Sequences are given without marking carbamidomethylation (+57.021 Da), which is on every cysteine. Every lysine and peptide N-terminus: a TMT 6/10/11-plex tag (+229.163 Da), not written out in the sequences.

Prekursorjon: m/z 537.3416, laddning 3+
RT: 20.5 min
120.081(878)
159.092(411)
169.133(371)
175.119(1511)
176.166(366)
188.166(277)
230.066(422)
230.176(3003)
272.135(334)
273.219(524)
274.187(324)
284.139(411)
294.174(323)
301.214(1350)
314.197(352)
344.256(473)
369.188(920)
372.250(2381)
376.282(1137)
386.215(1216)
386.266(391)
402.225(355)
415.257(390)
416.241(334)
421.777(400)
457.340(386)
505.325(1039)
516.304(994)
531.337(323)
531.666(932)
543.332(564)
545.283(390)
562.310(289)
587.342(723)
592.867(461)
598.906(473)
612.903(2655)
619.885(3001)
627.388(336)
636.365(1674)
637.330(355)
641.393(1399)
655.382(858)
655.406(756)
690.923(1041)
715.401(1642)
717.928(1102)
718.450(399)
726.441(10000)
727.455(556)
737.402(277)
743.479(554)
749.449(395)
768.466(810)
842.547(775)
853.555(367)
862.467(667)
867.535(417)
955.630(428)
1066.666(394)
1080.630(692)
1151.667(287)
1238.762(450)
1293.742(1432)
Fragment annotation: 159.092 [imm(W)] | 175.119 [y1] | 272.135 [y2-NH3] | 284.139 [int. PW] | 301.214 [b1] | 344.256 [a2] | 369.188 [y3-NH3] | 372.250 [b2] | 386.215 [y3] | 421.777 [y5 2+] | 457.340 [int. VK] | 531.337 [p-H2O 3+] | 531.666 [p-NH3 3+] | 612.903 [b7 2+] | 619.885 [y8 2+] | 627.388 [a4] | 655.382 [b4] | 655.406 [y9 2+] | 718.450 [b9 2+] | 743.479 [y4] | 768.466 [b5] | 842.547 [y5] | 853.555 [int. PWLVK] | 867.535 [b6] | 955.630 [y6] | 1238.762 [y8]
Ranked matches:
  AAPWLVKPNR: 99%
Calculated mass: 1608.9870 Da | Error: +9.9 ppm | Explained intensity: 39% | Bonds covered: 7 of 9 | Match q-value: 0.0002 | Order not shown by the fragments: P3-W4, P8-N9

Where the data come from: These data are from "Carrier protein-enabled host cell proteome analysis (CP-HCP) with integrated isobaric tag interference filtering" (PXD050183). Organism of origin: Escherichia coli. DH5-alpha E. coli grown in LB, lysed, trypsin-digested, TMT-labelled and multiplexed with varying carrier proteome and BSA; analysed on Orbitrap Fusion by data-dependent MS2 or SPS-MS3 with real-time search. The sample: strain: DH5-alpha; material: cell lysate digest; medium: LB broth. The enzyme used for digestion was trypsin. For these measurements the instrument was Orbitrap Fusion and fragmentation was done by HCD.